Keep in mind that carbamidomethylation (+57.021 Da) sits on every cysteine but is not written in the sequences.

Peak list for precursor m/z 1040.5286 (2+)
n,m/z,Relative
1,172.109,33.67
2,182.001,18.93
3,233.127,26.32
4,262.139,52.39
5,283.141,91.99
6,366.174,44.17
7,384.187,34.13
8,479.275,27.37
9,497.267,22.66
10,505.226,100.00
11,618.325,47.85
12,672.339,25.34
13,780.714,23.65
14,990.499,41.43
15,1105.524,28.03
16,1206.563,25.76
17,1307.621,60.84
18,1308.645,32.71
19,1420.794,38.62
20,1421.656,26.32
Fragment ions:
* 262.14 = y2
* 505.23 = y5
* 990.50 = y10
* 1105.52 = y11
* 1206.56 = y12
* 1307.62 = y13
* 233.13 = a2
* 497.27 = internal PGQTL
Ranking:
* YPGQTLITTDGTTLLGADDK - 90%
Chemical formula: C90H146N22O34 | Calculated monoisotopic mass: 2079.0372 Da | Error: +2.6 ppm | Explained intensity: 45% | Bonds covered: 6 of 19 | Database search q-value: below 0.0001 | Taxon: Streptococcus pneumoniae | Measured neutral mass: 2079.043 Da | Residues whose order the peaks leave open: Y1-I7, G11-L15, G16-D18, D19-K20

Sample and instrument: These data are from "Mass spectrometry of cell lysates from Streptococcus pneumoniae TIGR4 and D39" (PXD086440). Species listed for the study: Streptococcus pneumoniae TIGR4 and Streptococcus pneumoniae D39. Sample details: strain: D39; genotype: wild type; material: cell lysate; extract: size-exclusion fractions 4-5, >10 kDa, SDS-PAGE band. Protein cleavage by trypsin. The instrument used was Q Exactive HF.